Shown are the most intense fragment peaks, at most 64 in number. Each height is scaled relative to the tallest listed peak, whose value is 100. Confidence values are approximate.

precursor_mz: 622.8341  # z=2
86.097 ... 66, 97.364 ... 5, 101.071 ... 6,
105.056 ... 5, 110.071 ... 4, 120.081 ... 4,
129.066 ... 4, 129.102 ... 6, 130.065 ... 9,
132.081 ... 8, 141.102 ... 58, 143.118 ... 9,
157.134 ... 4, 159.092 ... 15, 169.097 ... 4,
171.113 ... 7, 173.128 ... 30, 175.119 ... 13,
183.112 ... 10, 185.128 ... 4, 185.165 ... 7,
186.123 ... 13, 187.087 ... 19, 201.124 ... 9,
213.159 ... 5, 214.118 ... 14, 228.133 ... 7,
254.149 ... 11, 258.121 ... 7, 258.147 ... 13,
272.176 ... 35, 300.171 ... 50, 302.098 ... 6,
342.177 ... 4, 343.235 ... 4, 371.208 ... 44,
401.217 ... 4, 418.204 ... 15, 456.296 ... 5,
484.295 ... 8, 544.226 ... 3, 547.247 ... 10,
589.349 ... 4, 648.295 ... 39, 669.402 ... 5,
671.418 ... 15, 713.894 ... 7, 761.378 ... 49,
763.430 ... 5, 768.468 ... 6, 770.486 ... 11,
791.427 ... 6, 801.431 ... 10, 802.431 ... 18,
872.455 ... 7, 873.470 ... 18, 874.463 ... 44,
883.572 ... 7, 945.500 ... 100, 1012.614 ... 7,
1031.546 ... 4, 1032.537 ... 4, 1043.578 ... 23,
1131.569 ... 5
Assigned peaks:
86.10  immonium L/I
157.13  AL-CO internal
159.09  immonium W
175.12  y1
185.13  AL internal
272.18  a2
300.17  b2
371.21  b3
418.20  y4
456.30  a4
484.30  b4
547.25  y5
648.30  y6
761.38  y7
874.46  y8
945.50  y9
Possible peptides:
* LWALLTEGGER (almost certain, 99%)
Modified residues: none
Formula: C56H89N15O17
Theoretical neutral mass: 1243.6561 Da
Bond coverage: 7 of 10
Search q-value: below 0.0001
Source protein: MOSC domain containing protein (Pden_0878, A1B0E5)
Neutral mass: 1243.654 Da
Residues whose order the peaks leave open: L1-W2, G8-E10
Likely co-fragmented peptide: GAVNVGDELEIVGIRPTK, charge 3, m/z 623.01; its peaks: b2 129.07, b3 228.13, b4 342.18, y6 671.42, y7 770.49, y8 883.57, y9 1012.61

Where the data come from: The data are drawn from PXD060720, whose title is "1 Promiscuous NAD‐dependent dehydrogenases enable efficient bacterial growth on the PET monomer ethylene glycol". The material is from Paracoccus denitrificans SD1. Conditions of this sample: material: cells. Protein cleavage by trypsin. Mass spectrometer: Orbitrap Exploris 480. Fragmentation method: HCD.